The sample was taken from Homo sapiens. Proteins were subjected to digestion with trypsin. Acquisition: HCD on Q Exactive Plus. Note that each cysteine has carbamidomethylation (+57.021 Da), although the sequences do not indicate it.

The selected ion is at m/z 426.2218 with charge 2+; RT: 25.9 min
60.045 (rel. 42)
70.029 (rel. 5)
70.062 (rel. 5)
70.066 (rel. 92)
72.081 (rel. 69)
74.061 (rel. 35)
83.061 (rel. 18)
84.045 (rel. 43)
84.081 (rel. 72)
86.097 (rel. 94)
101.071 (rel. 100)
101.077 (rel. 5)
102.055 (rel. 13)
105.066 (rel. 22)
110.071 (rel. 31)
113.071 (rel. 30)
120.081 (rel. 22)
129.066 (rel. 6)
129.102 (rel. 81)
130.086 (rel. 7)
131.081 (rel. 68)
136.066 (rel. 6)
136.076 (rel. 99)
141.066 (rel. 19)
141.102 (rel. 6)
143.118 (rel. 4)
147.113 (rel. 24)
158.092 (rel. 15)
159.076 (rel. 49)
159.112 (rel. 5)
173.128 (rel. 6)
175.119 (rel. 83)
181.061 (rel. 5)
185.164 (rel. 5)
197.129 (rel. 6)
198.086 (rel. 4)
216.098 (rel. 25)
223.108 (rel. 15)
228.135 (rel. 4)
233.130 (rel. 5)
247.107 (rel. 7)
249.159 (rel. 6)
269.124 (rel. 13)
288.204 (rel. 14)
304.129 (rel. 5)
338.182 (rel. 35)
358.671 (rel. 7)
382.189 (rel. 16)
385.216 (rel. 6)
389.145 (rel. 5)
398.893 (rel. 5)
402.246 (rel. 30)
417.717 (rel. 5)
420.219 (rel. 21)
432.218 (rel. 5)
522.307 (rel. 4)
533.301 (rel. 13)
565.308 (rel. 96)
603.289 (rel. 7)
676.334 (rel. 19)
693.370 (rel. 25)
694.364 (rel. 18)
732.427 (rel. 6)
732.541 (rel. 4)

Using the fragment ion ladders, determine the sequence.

The precursor is at m/z 426.2218, its charge is 2+, and its neutral mass is 850.429 Da.

From a start of water plus a proton (19.018), the y ions read from the C-terminal end:
y1 175.119: +156.101 = R
y2 288.204: +113.085 = L/I
y3 402.246: +114.042 = N
y4 565.308: +163.062 = Y
y5 693.370: +128.062 = Q
Step from the final y ion to the whole peptide (MH+): 158.07 = tentatively A + S, or G + T, order unknown

Putting the steps together: <gap 158.07>QYNLR. This is not a full sequence. Mass does not tell L from I, so L stands for either.

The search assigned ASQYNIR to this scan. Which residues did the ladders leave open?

The gap of 158.07 is AS, calculated 158.069.
Total: 850.430 Da calculated, 850.429 Da from the precursor.

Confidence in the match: firm
Matched peaks:
immonium Q: 101.071
immonium Y: 136.076
y4: 565.308
immonium L/I: 86.097
y1: 175.119
a2: 131.081
b2: 159.076
immonium Q-NH3: 84.045
immonium S: 60.045
y3: 402.246
y5: 693.370
b2-H2O: 141.066
y5-NH3: 676.334
y6-NH3^2: 382.189
y1-NH3: 158.092
y2: 288.204
b3-H2O: 269.124
y3-NH3: 385.216